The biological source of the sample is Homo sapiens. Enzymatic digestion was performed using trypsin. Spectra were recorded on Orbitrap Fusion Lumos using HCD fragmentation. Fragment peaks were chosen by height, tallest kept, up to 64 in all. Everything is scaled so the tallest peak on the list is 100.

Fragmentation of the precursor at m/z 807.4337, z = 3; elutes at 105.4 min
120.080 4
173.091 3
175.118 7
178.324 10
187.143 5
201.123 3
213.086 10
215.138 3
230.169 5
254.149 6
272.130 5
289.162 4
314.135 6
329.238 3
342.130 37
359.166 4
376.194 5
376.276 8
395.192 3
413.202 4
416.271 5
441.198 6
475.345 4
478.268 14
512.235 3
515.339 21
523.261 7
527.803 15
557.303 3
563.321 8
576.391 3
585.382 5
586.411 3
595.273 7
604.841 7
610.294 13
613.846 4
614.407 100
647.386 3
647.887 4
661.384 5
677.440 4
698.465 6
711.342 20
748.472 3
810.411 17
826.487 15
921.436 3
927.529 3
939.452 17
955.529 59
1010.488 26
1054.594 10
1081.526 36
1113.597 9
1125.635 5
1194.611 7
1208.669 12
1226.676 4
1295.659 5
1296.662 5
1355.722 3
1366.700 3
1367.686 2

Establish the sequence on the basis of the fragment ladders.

The precursor appears at m/z 807.4337 with charge 3+; its neutral mass is 2419.279 Da.

y series read C-terminus first; origin at water plus a proton (19.018):
y1 175.118: +156.100 = R
y2 289.162: +114.044 = N
y3 376.194: +87.032 = S
y4 523.261: +147.067 = F
y5 610.294: +87.033 = S
y6 711.342: +101.048 = T
y7 810.411: +99.069 = V
y8 939.452: +129.041 = E
y9 1010.488: +71.036 = A
y10 1081.526: +71.038 = A
y11 1194.611: +113.085 = L/I
y12 1295.659: +101.048 = T
y13 1366.700: +71.041 = A
From the final y ion to the full peptide (MH+): 1053.59 = unidentified residues

The b ions, taken from the N-terminus, build up from a proton (1.007):
b1 329.238: +328.231 = V with the terminal +229.16
b2 416.271: +87.033 = S
b3 515.339: +99.068 = V
b4 614.407: +99.068 = V
b6 826.487: +212.080 = a gap that could be D + P
b7 955.529: +129.042 = E
b8 1054.594: +99.065 = V
b9 1125.635: +71.041 = A
b10 1226.676: +101.041 = T

Partial sequence: (tmt)-VSVV(212.080 Da)EVATLAAEVTSFSNR. L stands for leucine or isoleucine, which have the same mass.

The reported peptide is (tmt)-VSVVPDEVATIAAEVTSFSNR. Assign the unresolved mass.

PD weighs 212.080, for the gap of 212.080.
The peptide's calculated mass is 2419.280 Da.

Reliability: 0.99
Marked peaks: 175.118 is y1 +R | 289.162 is y2 +N | 376.194 is y3 +S | 523.261 is y4 +F | 610.294 is y5 +S | 711.342 is y6 +T | 810.411 is y7 +V | 939.452 is y8 +E | 1010.488 is y9 +A | 1081.526 is y10 +A | 1194.611 is y11 +I | 1295.659 is y12 +T | 1366.700 is y13 +A | 329.238 is b1 +(tmt)-V | 416.271 is b2 +S | 515.339 is b3 +V | 614.407 is b4 +V | 826.487 is b6 +PD | 955.529 is b7 +E | 1054.594 is b8 +V | 1125.635 is b9 +A | 1226.676 is b10 +T | 359.166 is y3-NH3 | 921.436 is y8-H2O | 1208.669 is b10-H2O | 586.411 is a4 | 927.529 is a7 | 173.091 is internal AT | 187.143 is internal TI-CO | 201.123 is internal VT | 213.086 is internal PD | 215.138 is internal TI | 342.130 is internal PDE | 441.198 is internal VPDE | 512.235 is internal PDEVA | 120.080 is imm F | 230.169 is whole tag | 1296.662 is y12 isotope